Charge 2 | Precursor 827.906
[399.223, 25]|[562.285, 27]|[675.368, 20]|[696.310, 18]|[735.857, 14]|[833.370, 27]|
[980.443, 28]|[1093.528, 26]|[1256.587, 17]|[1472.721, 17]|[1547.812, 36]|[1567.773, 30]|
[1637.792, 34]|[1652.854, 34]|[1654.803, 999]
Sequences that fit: {"SPK[hydroxyisobutyryl]YIFHNFMER": "probable"}
Modified residues: hydroxyisobutyrylation on K3
Molecular formula: C77H111N19O20S
Calculated mass: 1653.7973 Da
Explained intensity: 91%
From protein: Inter alpha-trypsin inhibitor, heavy chain 4 (Itih4, A6X935)
Peak labels: {"696.31": "y5", "833.37": "y6", "980.44": "y7", "1093.53": "y8", "1256.59": "y9", "735.86": "y10++", "1567.77": "y11", "399.22": "b3", "562.29": "b4", "675.37": "b5", "1654.80": "precursor"}

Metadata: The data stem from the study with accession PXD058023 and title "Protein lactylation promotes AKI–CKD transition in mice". Taxonomy: Mus musculus. Experimental condition: material: kidney. Proteins were proteolysed with trypsin. Acquisition was done on timsTOF Pro. Where isotope peaks gave a fragment's charge, it was converted to its singly charged m/z.